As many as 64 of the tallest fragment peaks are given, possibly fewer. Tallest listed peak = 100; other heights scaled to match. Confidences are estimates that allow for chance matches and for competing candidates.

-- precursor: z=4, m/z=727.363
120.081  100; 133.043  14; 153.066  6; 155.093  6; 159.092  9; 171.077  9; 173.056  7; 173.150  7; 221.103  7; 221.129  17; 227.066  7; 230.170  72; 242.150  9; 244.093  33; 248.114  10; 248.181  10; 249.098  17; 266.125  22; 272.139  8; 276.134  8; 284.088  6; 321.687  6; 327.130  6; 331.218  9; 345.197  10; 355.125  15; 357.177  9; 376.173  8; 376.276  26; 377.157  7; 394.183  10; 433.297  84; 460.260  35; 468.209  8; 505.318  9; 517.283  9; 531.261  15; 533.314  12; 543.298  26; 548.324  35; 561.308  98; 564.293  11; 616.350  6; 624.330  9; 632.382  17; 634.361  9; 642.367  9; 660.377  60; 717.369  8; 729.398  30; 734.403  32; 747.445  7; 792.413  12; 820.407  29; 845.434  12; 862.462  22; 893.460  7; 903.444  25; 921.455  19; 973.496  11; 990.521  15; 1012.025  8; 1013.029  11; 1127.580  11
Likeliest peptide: (+229.16)-TETVC(+57.02)TFQDGALVQHQQWDGK(+229.16) [90%]
Elemental formula: C121[13C]8H198N32[15N]2O40S
Monoisotopic mass: 2905.4434 Da
Cleavages seen: 13 of 20
Organism: Mus musculus
Residues whose order the peaks leave open: F7-Q14
Assignments:
120.081  100 = Imm-F; 133.043  14 = Imm-C(cam); 153.066  6 = n/a; 155.093  6 = n/a; 159.092  9 = Imm-W; 171.077  9 = n/a; 173.056  7 = int(DG); 173.150  7 = n/a; 221.103  7 = n/a; 221.129  17 = n/a; 227.066  7 = n/a; 230.170  72 = cleaved tag; 242.150  9 = int(GAL); 244.093  33 = int(QD); 248.114  10 = n/a; 248.181  10 = n/a; 249.098  17 = n/a; 266.125  22 = int(QH); 272.139  8 = n/a; 276.134  8 = int(FQ); 284.088  6 = n/a; 321.687  6 = n/a; 327.130  6 = n/a; 331.218  9 = b1; 345.197  10 = n/a; 355.125  15 = n/a; 357.177  9 = int(DGAL); 376.173  8 = n/a; 376.276  26 = y1; 377.157  7 = n/a; 394.183  10 = int(QHQ); 433.297  84 = y2; 460.260  35 = b2; 468.209  8 = n/a; 505.318  9 = n/a; 517.283  9 = n/a; 531.261  15 = n/a; 533.314  12 = a3; 543.298  26 = b3-H2O; 548.324  35 = y3; 561.308  98 = b3; 564.293  11 = y7++; 616.350  6 = n/a; 624.330  9 = n/a; 632.382  17 = a4; 634.361  9 = n/a; 642.367  9 = b4-H2O; 660.377  60 = b4; 717.369  8 = n/a; 729.398  30 = n/a; 734.403  32 = y4; 747.445  7 = n/a; 792.413  12 = a5; 820.407  29 = b5; 845.434  12 = y5-NH3; 862.462  22 = y5; 893.460  7 = a6; 903.444  25 = b6-H2O; 921.455  19 = b6; 973.496  11 = y6-NH3; 990.521  15 = y6; 1012.025  8 = n/a; 1013.029  11 = n/a; 1127.580  11 = y7

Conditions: The sample originates from Mus musculus. Liver lysed in urea/CHAPS buffer, desalted, TMT-10-plex labelled; nano-UPLC (C18, 150 min gradient) on Q Exactive HF; search against mouse UniProt in ProteomeDiscoverer 2.2. The sample: material: liver. Digestion was done with trypsin. Spectra were acquired on Q Exactive HF.